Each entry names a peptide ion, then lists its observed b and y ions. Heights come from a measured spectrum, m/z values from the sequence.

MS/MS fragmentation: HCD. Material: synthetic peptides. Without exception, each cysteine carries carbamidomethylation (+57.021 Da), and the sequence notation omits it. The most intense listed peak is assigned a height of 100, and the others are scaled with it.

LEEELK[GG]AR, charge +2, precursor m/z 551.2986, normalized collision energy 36
- 175.119 [12.0%] (y_1)
- 243.134 [34.0%] (b_2)
- 246.156 [19.0%] (y_2)
- 301.193 [1.0%] (y_4²⁺)
- 372.177 [6.0%] (b_3)
- 488.294 [24.0%] (y_3)
- 501.219 [1.0%] (b_4)
- 601.378 [37.0%] (y_4)
- 730.421 [36.0%] (y_5)
- 859.463 [100.0%] (y_6)
- 988.506 [37.0%] (y_7)

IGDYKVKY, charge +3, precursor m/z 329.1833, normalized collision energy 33
- 171.113 [7.0%] (b_2)
- 182.081 [82.0%] (y_1)
- 269.173 [8.0%] (y_4²⁺)
- 286.140 [12.0%] (b_3)
- 310.176 [100.0%] (y_2)
- 350.705 [39.0%] (y_5²⁺)
- 408.219 [13.0%] (y_6²⁺)
- 409.245 [39.0%] (y_3)
- 436.729 [11.0%] (y_7²⁺)
- 537.340 [73.0%] (y_4)
- 700.403 [17.0%] (y_5)

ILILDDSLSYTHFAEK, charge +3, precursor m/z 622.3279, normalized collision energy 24
- 227.175 [30.0%] (b_2)
- 340.259 [5.0%] (b_3)
- 347.193 [1.0%] (y_3)
- 494.261 [1.0%] (y_4)
- 591.793 [2.0%] (y_10²⁺)
- 631.320 [1.0%] (y_5)
- 649.307 [4.0%] (y_11²⁺)
- 706.820 [20.0%] (y_12²⁺)
- 732.367 [2.0%] (y_6)
- 763.362 [46.0%] (y_13²⁺)
- 819.904 [100.0%] (y_14²⁺)
- 876.446 [17.0%] (y_15²⁺)
- 895.431 [2.0%] (y_7)
- 982.463 [5.0%] (y_8)
- 1095.547 [1.0%] (y_9)
- 1182.579 [1.0%] (y_10)
- 1412.633 [2.0%] (y_12)

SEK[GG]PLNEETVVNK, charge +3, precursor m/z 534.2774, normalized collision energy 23
- 147.113 [5.0%] (y_1)
- 217.082 [40.0%] (b_2)
- 261.156 [22.0%] (y_2)
- 280.674 [6.0%] (y_5²⁺)
- 335.182 [6.0%] (b_5²⁺)
- 345.195 [2.0%] (y_6²⁺)
- 360.224 [32.0%] (y_3)
- 392.203 [24.0%] (b_6²⁺)
- 409.716 [7.0%] (y_7²⁺)
- 456.725 [29.0%] (b_7²⁺)
- 459.220 [59.0%] (b_3)
- 459.293 [30.0%] (y_4)
- 466.738 [17.0%] (y_8²⁺)
- 521.246 [20.0%] (b_8²⁺)
- 560.340 [100.0%] (y_5)
- 571.806 [51.0%] (y_10²⁺)
- 621.304 [3.0%] (b_10²⁺)
- 669.357 [30.0%] (b_5)
- 670.838 [3.0%] (b_11²⁺)
- 689.383 [61.0%] (y_6)
- 692.875 [77.0%] (y_11²⁺)
- 727.860 [2.0%] (b_12²⁺)
- 757.396 [4.0%] (y_12²⁺)
- 783.400 [21.0%] (b_6)
- 818.425 [41.0%] (y_7)
- 912.442 [13.0%] (b_7)
- 932.468 [13.0%] (y_8)
- 1041.485 [4.0%] (b_8)
- 1142.532 [2.0%] (b_9)

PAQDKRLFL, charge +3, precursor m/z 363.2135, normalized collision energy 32
- 132.102 [91.1%] (y_1)
- 169.097 [48.2%] (b_2)
- 279.170 [32.2%] (y_2)
- 297.156 [19.6%] (b_3)
- 338.729 [7.1%] (y_5²⁺)
- 348.693 [48.2%] (b_6²⁺)
- 396.242 [5.4%] (y_6²⁺)
- 405.235 [8.9%] (b_7²⁺)
- 412.183 [28.6%] (b_4)
- 460.272 [7.1%] (y_7²⁺)
- 478.769 [14.3%] (b_8²⁺)
- 495.790 [37.5%] (y_8²⁺)
- 548.355 [39.3%] (y_4)
- 676.450 [73.2%] (y_5)
- 696.379 [10.7%] (b_6)
- 791.477 [100.0%] (y_6)
- 919.536 [3.6%] (y_7)

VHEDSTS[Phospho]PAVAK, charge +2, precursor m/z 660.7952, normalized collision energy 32
- 147.113 [14.0%] (y_1)
- 218.150 [44.0%] (y_2)
- 237.135 [100.0%] (b_2)
- 317.218 [12.0%] (y_3)
- 366.177 [28.0%] (b_3)
- 388.255 [2.0%] (y_4)
- 481.204 [11.0%] (b_4)
- 485.308 [52.0%] (y_5)
- 502.690 [2.0%] (b_9²⁺)
- 568.236 [5.0%] (b_5)
- 611.261 [61.0%] (y_11²⁺)
- 652.307 [8.0%] (y_6)
- 669.284 [2.0%] (b_6)
- 753.354 [1.0%] (y_7)
- 836.282 [2.0%] (b_7)
- 840.386 [9.0%] (y_8)
- 955.413 [13.0%] (y_9)
- 1004.372 [12.0%] (b_9)
- 1084.456 [21.0%] (y_10)
- 1103.441 [8.0%] (b_10)
- 1174.478 [3.0%] (b_11)

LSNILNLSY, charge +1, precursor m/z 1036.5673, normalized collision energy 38
- 182.081 [3.0%] (y_1)
- 201.123 [14.0%] (b_2)
- 269.113 [6.0%] (y_2)
- 315.166 [100.0%] (b_3)
- 428.250 [31.0%] (b_4)
- 541.334 [5.0%] (b_5)
- 655.377 [6.0%] (b_6)
- 768.461 [1.0%] (b_7)

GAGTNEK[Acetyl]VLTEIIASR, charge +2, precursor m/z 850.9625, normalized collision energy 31
- 129.066 [1.0%] (b_2)
- 175.119 [9.0%] (y_1)
- 186.087 [4.0%] (b_3)
- 262.151 [9.0%] (y_2)
- 287.135 [4.0%] (b_4)
- 333.188 [25.0%] (y_3)
- 401.178 [1.0%] (b_5)
- 446.272 [18.0%] (y_4)
- 530.221 [6.0%] (b_6)
- 559.356 [18.0%] (y_5)
- 688.399 [20.0%] (y_6)
- 700.326 [5.0%] (b_7)
- 789.446 [53.0%] (y_7)
- 799.394 [4.0%] (b_8)
- 902.531 [100.0%] (y_8)
- 912.479 [3.0%] (b_9)
- 1001.599 [83.0%] (y_9)
- 1142.569 [1.0%] (b_11)
- 1171.704 [49.0%] (y_10)
- 1300.747 [22.0%] (y_11)
- 1414.790 [15.0%] (y_12)

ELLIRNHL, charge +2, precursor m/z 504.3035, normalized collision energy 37
- 132.102 [6.0%] (y_1)
- 243.134 [38.0%] (b_2)
- 269.161 [15.0%] (y_2)
- 270.156 [3.0%] (y_4²⁺)
- 326.698 [7.0%] (y_5²⁺)
- 356.218 [4.0%] (b_3)
- 383.204 [4.0%] (y_3)
- 383.240 [8.0%] (y_6²⁺)
- 438.756 [7.0%] (b_7²⁺)
- 439.782 [6.0%] (y_7²⁺)
- 539.305 [39.0%] (y_4)
- 625.403 [13.0%] (b_5)
- 652.389 [84.0%] (y_5)
- 739.446 [26.0%] (b_6)
- 765.473 [100.0%] (y_6)
- 876.505 [9.0%] (b_7)
- 878.557 [11.0%] (y_7)

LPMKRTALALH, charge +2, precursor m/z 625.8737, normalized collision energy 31
- 156.077 [65.0%] (y_1)
- 211.144 [2.0%] (b_2)
- 269.161 [9.0%] (y_2)
- 340.198 [4.0%] (y_3)
- 491.797 [8.0%] (b_9²⁺)
- 548.339 [5.0%] (b_10²⁺)
- 569.332 [15.0%] (y_10²⁺)
- 626.381 [100.0%] (b_5)
- 781.468 [1.0%] (y_7)
- 798.465 [1.0%] (b_7)
- 909.563 [1.0%] (y_8)
- 911.549 [3.0%] (b_8)
- 982.587 [10.0%] (b_9)
- 1040.603 [2.0%] (y_9)
- 1095.671 [23.0%] (b_10)

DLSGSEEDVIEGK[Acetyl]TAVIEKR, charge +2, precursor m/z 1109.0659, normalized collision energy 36
- 175.119 [46.0%] (y_1)
- 229.118 [26.0%] (b_2)
- 303.214 [54.0%] (y_2)
- 316.150 [6.0%] (b_3)
- 373.172 [4.0%] (b_4)
- 432.257 [19.0%] (y_3)
- 460.204 [4.0%] (b_5)
- 545.341 [27.0%] (y_4)
- 589.246 [5.0%] (b_6)
- 644.409 [19.0%] (y_5)
- 715.446 [16.0%] (y_6)
- 816.494 [34.0%] (y_7)
- 833.316 [6.0%] (b_8)
- 986.599 [17.0%] (y_8)
- 1043.621 [96.0%] (y_9)
- 1172.663 [100.0%] (y_10)
- 1285.747 [92.0%] (y_11)
- 1384.816 [29.0%] (y_12)
- 1499.843 [25.0%] (y_13)
- 1628.885 [13.0%] (y_14)